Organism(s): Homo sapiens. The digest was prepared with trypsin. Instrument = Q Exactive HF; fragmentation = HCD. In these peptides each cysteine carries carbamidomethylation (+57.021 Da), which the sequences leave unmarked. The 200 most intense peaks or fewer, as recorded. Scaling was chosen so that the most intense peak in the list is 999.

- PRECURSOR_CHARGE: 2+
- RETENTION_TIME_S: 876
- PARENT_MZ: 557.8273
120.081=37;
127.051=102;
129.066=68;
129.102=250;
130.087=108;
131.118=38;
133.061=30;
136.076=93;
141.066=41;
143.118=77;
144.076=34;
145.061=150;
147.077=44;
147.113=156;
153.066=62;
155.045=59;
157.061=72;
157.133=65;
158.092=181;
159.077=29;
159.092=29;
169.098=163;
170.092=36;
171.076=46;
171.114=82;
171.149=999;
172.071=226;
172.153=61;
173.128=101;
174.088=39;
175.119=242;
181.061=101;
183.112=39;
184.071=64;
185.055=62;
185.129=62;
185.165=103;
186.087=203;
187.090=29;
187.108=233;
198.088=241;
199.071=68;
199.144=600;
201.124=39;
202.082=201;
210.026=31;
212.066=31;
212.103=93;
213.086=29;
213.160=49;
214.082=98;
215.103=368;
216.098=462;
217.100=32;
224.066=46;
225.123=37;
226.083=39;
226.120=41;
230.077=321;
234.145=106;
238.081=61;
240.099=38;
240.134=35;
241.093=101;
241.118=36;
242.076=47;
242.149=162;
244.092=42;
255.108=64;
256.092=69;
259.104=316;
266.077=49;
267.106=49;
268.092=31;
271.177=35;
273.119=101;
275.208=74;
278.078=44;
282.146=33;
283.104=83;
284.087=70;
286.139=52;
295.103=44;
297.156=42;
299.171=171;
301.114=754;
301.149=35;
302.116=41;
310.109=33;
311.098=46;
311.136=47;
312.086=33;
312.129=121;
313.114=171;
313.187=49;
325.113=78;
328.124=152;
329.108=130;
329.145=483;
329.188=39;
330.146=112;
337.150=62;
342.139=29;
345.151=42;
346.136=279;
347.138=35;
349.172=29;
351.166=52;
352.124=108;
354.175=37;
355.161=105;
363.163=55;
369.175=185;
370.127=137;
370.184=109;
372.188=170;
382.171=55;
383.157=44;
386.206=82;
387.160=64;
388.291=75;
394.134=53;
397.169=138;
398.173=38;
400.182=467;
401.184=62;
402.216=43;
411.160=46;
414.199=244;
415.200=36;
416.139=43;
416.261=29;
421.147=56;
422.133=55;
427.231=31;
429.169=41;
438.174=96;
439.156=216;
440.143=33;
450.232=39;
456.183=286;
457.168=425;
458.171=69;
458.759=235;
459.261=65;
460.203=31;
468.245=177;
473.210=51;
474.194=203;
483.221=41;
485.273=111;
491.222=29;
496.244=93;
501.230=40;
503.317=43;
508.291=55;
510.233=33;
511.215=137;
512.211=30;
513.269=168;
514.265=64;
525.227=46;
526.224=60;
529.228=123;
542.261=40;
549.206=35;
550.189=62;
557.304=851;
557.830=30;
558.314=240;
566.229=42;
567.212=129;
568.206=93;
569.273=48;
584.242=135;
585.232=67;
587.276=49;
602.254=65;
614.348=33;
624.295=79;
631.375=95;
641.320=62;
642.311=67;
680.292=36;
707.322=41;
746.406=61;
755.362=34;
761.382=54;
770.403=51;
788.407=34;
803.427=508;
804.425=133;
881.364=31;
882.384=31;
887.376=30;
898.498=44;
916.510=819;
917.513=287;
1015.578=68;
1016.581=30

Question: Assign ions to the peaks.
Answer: 129.102: y1-H2O, 130.087: y1-NH3, 147.113: y1, 171.149: a2, 172.153: a2 iso1, 199.144: b2, 275.208: y2, 286.139: internal LGD, 301.114: internal GDQ, 302.116: internal GDQ iso1, 388.291: y3, 402.216: y7 2+, 414.199: internal LGDQ, 415.200: internal LGDQ iso1, 416.139: internal GDQD, 458.759: y8 2+, 459.261: y8 2+ iso1, 485.273: internal QDLK, 503.317: y4, 508.291: y9 2+, 557.830: prec 2+, 614.348: y5-NH3, 631.375: y5, 746.406: y6, 803.427: y7, 804.425: y7 iso1, 898.498: y8-H2O, 916.510: y8, 917.513: y8 iso1, 1015.578: y9, 1016.581: y9 iso1

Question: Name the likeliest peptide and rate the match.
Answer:
1. VVLGDQDLKK: high

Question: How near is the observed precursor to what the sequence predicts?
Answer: The computed m/z is 557.8270; the error is therefore +0.6 ppm.